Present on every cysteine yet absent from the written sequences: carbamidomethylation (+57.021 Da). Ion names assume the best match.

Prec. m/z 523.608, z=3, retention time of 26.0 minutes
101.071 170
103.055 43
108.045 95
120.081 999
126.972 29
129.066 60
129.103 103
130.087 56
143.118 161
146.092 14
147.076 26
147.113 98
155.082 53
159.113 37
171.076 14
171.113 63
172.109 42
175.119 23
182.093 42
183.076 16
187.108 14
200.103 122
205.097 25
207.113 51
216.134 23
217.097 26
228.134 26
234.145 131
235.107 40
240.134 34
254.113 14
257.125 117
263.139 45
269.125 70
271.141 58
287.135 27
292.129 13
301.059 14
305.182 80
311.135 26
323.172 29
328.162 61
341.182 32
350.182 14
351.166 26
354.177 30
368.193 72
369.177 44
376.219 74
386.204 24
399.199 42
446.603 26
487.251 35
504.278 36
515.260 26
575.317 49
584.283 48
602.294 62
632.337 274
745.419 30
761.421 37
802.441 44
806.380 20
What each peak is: 147.113 = y1, 234.145 = y2, 305.182 = y3, 376.219 = y4, 504.278 = y5, 575.317 = y6, 632.337 = y7, 745.419 = y8, 802.441 = y9, 200.103 = b2, 287.135 = b3, 386.204 = b4, 129.103 = y1-H2O, 130.087 = y1-NH3, 216.134 = y2-H2O, 487.251 = y5-NH3, 182.093 = b2-H2O, 183.076 = b2-NH3, 269.125 = b3-H2O, 368.193 = b4-H2O, 369.177 = b4-NH3, 515.260 = b5-H2O, 602.294 = b6-H2O, 806.380 = b8-H2O, 101.071 = a1, 172.109 = a2, 129.066 = int GA, 143.118 = int GL-CO, 159.113 = int SV-CO, 171.113 = int GL, 187.108 = int SV, 205.097 = int FG, 207.113 = int FS-CO, 217.097 = int FS-H2O, 228.134 = int GLG, 235.107 = int FS, 257.125 = int GAQ, 271.141 = int AQA, 292.129 = int SFG, 328.162 = int GAQA, 120.081 = imm F
Best candidate: QASVFSFGLGAQAASK
ID confidence: near certain
Mods: none; Molecular formula: C70H109N19O22; Calculated mass: 1567.7995 Da; Share of listed intensity explained: 83%; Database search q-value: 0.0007; Source protein: Collagen alpha-3(VI) chain (COL6A3, A0A5F5PTP6); Residues whose order the peaks leave open: Q1-A2, F5-F7

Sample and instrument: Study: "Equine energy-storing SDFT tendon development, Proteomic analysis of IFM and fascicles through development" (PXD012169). The sample was obtained from Equus caballus. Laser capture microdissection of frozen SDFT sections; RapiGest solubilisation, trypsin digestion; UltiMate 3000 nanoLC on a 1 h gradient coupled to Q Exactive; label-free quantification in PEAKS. Digest: trypsin. The data come from Q Exactive.